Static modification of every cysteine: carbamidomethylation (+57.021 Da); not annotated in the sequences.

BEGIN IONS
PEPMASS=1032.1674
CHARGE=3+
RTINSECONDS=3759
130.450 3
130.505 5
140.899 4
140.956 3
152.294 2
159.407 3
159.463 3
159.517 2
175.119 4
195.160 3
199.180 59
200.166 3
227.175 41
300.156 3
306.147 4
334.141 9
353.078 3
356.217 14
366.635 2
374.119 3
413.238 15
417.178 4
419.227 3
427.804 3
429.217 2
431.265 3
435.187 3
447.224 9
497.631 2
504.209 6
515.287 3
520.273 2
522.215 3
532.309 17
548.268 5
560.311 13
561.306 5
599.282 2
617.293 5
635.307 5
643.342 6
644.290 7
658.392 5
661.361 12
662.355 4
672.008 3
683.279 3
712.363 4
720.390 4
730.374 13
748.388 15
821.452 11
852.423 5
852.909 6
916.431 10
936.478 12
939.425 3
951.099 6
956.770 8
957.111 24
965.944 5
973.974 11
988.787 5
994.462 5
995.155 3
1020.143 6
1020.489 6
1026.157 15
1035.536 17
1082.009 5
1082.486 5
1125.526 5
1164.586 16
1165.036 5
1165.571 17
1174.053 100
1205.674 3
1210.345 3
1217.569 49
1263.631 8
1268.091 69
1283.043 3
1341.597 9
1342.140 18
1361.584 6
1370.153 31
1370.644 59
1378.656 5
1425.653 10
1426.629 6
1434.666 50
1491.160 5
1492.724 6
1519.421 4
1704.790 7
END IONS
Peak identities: y20++ = 1174.053, y22++ = 1268.091, a2+ = 199.180, y24++ iso1 = 1370.644, y25++ = 1434.666, y21++ = 1217.569, b2+ = 227.175, y24++ = 1370.153, y25+++ iso1 = 957.111, a5+ = 532.309, y8+ = 1035.536, y9+ = 1164.586, b7+ = 748.388, b4+ = 413.238, parent-H2O+++ = 1026.157, b3+ = 356.217, b5+ = 560.311, b7-H2O+ = 730.374, y7+ = 936.478, b6+ = 661.361, y16++ = 973.974, y6+ = 821.452, y25-H2O++ = 1425.653, b17++ = 916.431, int. EGF = 334.141, int. IEGF = 447.224, y25+++ = 956.770, int. PSTDDK = 644.290, b6-H2O+ = 643.342, y12+ = 1492.724, b18++ = 965.944, y19++ = 1125.526, y18++ = 1082.009, y5+ = 658.392, y14++ = 852.423, y20-H2O++ = 1165.036, y1+ = 175.119, int. GFT = 306.147, a7+ = 720.390, int. EGFT = 435.187, int. IEG = 300.156
Peptide candidates:
  LIEGFTSPSTDDKPNNDVEVDYQELLR - 99%
Mods: none; Mass error: +0.8 ppm; Intensity explained: 76%; Bonds covered: 18 of 26; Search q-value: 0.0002; Species: Schizosaccharomyces pombe; Measured neutral mass: 3093.480 Da; Order not shown by the fragments: T10-D11, D12-K13, P14-N15, N16-D17, Q23-L26

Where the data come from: The material is from Schizosaccharomyces pombe. The study asks which proteins associate with the essential fission yeast G-patch protein Cwf28, to place it within the spliceosome. Native Cwf28-containing complexes were isolated by tandem affinity purification from a TAP-tagged strain and identified by LC-MS/MS. Two biological replicates were each measured in technical duplicate, with no control pulldown. Experimental condition: strain: h- cwf28-TAP::KanMX4; genotype: Cwf28 C-terminally TAP-tagged; material: tandem affinity purification eluate from cells; treatment: bait: Cwf28-TAP; medium: YE + 5S, 32 °C; extract: tandem affinity purification, tryptic digest. enzyme=trypsin. Mass spectrometer: LTQ Orbitrap Elite. Fragmentation method: HCD.